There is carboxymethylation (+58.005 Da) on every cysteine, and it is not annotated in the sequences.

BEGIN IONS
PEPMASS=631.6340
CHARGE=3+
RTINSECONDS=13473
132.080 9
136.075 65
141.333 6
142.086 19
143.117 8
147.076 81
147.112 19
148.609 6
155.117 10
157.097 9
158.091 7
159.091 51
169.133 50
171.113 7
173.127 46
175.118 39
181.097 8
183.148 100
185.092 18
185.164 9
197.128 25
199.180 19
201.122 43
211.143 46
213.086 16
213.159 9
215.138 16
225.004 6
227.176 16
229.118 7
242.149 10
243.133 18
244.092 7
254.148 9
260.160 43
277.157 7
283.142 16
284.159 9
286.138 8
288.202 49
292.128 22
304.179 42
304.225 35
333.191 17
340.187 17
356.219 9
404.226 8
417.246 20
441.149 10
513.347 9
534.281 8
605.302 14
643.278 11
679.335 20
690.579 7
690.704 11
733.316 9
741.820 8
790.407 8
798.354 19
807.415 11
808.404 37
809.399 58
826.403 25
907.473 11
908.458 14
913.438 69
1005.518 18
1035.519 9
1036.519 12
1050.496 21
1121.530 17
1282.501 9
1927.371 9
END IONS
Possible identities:
- LSPLEACAHSFFDELR (99%)
Formula: C84H125N21O27S
Error: +1.4 ppm
Matched intensity: 28%
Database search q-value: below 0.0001
Fragment ions:
913.438,y7
288.202,y2
173.127,a2
201.122,b2
175.118,y1
808.404,y6-H2O
826.403,y6
1050.496,y8
417.246,y3
679.335,y5
798.354,y13++
340.187,int PLE
1121.530,y9
741.820,y12++
158.091,y1-NH3

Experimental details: The study's record names Callithrix jacchus and Mus musculus. The sample: health: normal; time: adult; extract: postsynaptic density fraction. The protease used was trypsin. Acquired on Q Exactive HF-X with HCD.